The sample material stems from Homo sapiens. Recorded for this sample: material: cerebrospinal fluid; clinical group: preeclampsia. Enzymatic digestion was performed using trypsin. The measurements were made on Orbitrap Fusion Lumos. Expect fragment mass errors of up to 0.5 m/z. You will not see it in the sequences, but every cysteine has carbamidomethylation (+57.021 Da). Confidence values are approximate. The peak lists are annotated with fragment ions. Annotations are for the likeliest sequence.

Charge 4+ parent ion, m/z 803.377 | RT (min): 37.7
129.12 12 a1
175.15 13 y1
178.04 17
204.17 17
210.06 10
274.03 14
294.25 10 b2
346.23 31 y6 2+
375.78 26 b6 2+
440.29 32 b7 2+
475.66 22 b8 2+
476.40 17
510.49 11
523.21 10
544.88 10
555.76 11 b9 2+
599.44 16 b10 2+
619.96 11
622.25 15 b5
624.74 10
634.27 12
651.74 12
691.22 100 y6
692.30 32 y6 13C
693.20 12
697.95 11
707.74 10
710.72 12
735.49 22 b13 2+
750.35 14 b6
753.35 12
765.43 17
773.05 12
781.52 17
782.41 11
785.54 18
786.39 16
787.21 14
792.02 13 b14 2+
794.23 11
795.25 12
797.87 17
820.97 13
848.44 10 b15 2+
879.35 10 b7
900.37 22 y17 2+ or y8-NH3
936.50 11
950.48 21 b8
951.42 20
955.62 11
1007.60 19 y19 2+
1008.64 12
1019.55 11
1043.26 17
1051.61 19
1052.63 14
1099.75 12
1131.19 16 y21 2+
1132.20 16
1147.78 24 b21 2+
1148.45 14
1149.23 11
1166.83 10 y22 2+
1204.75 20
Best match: RHQEAQEACSSQGLILHGSGM(ox)LLPCGSDR (0.99)
Elemental formula: C129H212N44O46S3
Explained intensity: 47%
Protein: Amyloid beta precursor like protein 1 (APLP1, P51693)
Location: 173-201
Protein's organism: Homo sapiens
Residues the ladder does not order: R1-H2, Q3-A5, S11-G13, L16-M21, P24-D28